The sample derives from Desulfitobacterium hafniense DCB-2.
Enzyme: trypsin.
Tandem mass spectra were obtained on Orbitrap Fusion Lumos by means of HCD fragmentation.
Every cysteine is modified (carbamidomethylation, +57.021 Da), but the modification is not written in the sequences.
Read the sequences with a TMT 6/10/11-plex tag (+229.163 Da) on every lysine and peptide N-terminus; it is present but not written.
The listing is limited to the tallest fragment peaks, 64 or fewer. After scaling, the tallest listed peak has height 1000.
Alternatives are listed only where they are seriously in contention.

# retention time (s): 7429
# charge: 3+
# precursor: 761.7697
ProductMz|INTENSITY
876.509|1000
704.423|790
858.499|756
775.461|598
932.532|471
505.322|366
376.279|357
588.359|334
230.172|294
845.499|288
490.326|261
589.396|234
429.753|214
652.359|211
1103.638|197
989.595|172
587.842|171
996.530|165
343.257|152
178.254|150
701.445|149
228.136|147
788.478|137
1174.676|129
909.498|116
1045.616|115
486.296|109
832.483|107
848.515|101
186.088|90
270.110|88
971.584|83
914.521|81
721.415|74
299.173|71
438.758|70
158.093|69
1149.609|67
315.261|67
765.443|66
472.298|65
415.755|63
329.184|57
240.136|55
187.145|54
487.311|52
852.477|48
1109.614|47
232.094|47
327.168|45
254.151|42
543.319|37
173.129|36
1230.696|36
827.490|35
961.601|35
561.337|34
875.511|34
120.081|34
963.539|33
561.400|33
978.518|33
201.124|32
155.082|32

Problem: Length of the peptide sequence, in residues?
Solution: It has 17 residues.

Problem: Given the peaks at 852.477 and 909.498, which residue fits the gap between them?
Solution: The spacing comes out at 57.021. That corresponds to glycine (G), residue mass 57.021.

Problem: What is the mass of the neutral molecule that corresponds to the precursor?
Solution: Multiplying (m/z − 1.00728) by 3 gives a neutral mass of 2282.287 Da.

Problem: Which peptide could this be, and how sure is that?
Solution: {"LFVDATINALSGSLM[+15.9949]EK": 0.99}

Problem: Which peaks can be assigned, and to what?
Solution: imm(F) (120.081), int NA-CO (158.093), int LS-CO (173.129), int NA (186.088), int LS (201.124), int IN (228.136), tag ion (230.172), int SGS (232.094), int INA (299.173), a1 (315.261), int TIN (329.184), b1 (343.257), y1 (376.279), y2-H2O (487.311), b2 (490.326), y2 (505.322), a3 (561.400), y3-CH4SO (588.359), b3 (589.396), y3 (652.359), y4-CH4SO (701.445), b4 (704.423), y4 (765.443), b5 (775.461), y5-CH4SO (788.478), y6-CH4SO (845.499), a6 (848.515), y5 (852.477), b6-H2O (858.499), b6 (876.509), y6 (909.498), y7-CH4SO (932.532), a7 (961.601), b7-H2O (971.584), y7-H2O (978.518), b7 (989.595), y7 (996.530), y8-CH4SO (1045.616), b8 (1103.638), y8 (1109.614), b9 (1174.676), y10-CH4SO (1230.696)

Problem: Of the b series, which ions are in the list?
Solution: b1, b2, b3, b4, b5, b6, b7, b8 and b9.